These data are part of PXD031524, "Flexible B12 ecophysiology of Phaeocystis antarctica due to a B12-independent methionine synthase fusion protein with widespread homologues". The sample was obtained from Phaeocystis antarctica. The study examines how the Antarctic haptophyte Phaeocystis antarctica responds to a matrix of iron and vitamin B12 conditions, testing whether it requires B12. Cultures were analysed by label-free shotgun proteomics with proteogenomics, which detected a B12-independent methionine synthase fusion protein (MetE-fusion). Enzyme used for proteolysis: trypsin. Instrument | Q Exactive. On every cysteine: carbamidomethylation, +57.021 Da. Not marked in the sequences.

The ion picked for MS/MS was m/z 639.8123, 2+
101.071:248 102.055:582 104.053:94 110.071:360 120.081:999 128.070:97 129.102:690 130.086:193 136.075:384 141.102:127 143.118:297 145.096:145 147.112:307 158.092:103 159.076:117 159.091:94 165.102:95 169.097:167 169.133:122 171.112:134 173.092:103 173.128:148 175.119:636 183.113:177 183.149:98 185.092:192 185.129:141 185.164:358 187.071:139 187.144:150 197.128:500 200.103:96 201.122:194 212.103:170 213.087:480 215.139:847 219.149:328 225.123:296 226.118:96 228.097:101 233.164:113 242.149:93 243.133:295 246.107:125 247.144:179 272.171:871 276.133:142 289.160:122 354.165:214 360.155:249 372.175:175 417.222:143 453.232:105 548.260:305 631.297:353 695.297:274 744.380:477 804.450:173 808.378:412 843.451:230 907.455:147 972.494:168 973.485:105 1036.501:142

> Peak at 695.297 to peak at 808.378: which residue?
gap=113.081; residue=leucine or isoleucine (L/I); residue mass=113.084

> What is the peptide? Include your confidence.
ELEVLM(ox)MQNR - 95%

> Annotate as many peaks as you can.
| m/z | ion |
|---|---|
| 101.071 | imm Q |
| 102.055 | a1 |
| 104.053 | imm M |
| 158.092 | y1-17 |
| 175.119 | y1 |
| 215.139 | a2 |
| 225.123 | b2-18 |
| 243.133 | b2 |
| 289.160 | y2 |
| 354.165 | b3-18 |
| 372.175 | b3 |
| 417.222 | y3 |
| 453.232 | b4-18 |
| 548.260 | y4 |
| 631.297 | precursor-17(2+) |
| 695.297 | y5 |
| 744.380 | y6-64 |
| 808.378 | y6 |
| 843.451 | y7-64 |
| 907.455 | y7 |
| 972.494 | y8-64 |
| 1036.501 | y8 |